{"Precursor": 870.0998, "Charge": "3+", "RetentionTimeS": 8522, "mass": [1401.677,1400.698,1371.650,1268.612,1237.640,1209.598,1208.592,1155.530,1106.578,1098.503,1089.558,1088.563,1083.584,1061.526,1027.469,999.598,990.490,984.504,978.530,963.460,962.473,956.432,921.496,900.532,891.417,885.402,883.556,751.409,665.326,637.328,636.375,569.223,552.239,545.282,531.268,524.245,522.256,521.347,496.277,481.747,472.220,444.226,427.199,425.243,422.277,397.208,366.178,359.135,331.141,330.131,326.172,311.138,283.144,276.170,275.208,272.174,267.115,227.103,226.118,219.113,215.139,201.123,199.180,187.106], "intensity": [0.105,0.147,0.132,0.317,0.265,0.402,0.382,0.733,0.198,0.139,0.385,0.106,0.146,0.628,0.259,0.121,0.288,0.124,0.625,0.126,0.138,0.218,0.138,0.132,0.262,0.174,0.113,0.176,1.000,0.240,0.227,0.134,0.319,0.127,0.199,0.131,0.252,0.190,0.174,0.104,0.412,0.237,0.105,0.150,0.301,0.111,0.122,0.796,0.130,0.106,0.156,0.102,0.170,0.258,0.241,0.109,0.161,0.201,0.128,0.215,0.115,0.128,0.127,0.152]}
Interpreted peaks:
275.208 y2 +KK
422.277 y3 +F
521.347 y4 +V
636.375 y5 +D
751.409 y6 +D
921.496 y8 +GI
978.530 y9 +G
1106.578 y10 +Q
1237.640 y11 +M
1400.698 y12 +Y
552.239 b5
665.326 b6 +L
891.417 b8 +PE
990.490 b9 +V
1061.526 b10 +A
531.268 b10^2
1208.592 b11 +F
1371.650 b12 +Y
1088.563 y10-H2O
1089.558 y10-NH3
545.282 y10-NH3^2
963.460 y17-H2O^2
522.256 b10-H2O^2
524.245 a5
637.328 a6
219.113 int(AF)
227.103 int(PE)
276.170 int(FK)
283.144 int(FY-CO)
311.138 int(FY)
326.172 int(PEV)
330.131 int(DDV)
366.178 int(LDH)
397.208 int(PEVA)
1209.598 b11 13C
Top candidate: GELDHLPEVAFYMQGGIDDVFKK (99%)
Formula: C119H178N28O36S
Monoisotopic mass: 2607.2679 Da
Share of listed intensity explained: 60%
Backbone bonds with an ion: 15 of 22
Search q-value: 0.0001
Protein match: ATP synthase subunit beta, mitochondrial (atp-2, P46561)
Order taken from the database: G1-H5, P7-E8, G16-I17

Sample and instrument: Organisms in this study: Caenorhabditis elegans and Homo sapiens. Protease used: trypsin. The fragmentation method was HCD, and the measurements were made on Q Exactive HF.